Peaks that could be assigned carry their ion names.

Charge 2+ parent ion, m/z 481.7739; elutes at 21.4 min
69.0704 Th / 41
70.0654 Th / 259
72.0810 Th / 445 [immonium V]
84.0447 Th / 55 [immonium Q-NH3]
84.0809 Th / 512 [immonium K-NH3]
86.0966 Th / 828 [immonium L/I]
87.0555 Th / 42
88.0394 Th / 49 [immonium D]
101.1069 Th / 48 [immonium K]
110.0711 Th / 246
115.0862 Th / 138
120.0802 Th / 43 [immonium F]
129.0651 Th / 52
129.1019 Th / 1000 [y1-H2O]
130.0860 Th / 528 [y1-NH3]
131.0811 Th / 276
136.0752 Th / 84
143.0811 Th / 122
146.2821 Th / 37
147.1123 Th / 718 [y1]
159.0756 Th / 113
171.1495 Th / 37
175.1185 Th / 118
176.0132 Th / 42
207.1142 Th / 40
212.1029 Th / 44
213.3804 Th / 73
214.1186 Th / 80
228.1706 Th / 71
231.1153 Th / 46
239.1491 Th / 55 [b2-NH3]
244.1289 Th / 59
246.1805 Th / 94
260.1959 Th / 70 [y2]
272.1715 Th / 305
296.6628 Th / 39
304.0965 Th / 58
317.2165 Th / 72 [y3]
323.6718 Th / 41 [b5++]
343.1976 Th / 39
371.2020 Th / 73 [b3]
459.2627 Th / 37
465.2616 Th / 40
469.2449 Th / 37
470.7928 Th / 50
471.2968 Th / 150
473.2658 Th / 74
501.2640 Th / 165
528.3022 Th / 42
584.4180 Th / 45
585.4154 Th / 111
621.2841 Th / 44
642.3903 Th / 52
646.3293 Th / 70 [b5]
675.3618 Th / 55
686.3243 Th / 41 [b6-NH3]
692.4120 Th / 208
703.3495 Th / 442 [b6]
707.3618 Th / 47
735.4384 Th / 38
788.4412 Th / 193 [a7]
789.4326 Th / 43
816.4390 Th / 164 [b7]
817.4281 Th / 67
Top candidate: VRDFQGIK, high
Modifications: none; Chemical formula: C43H71N13O12; Mass error: -1.3 ppm; Share of listed intensity explained: 59%; Backbone bonds with an ion: 4 of 7; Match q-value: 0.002; Observed mass: 961.533 Da; Order taken from the database: V1-D3, F4-Q5

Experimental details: Biological source: Maribacter sp. MAR_2009_72. Recorded for this sample: strain: MAR_2009_72 (DSM 29384); material: cells; medium: HaHa_100V with 0.3 g/L casamino acids; treatment: galactose; dose: 2 g/L; time: harvest at OD600 0.25. Proteins were subjected to digestion with trypsin. MS instrument: Q Exactive HF | fragmentation: HCD.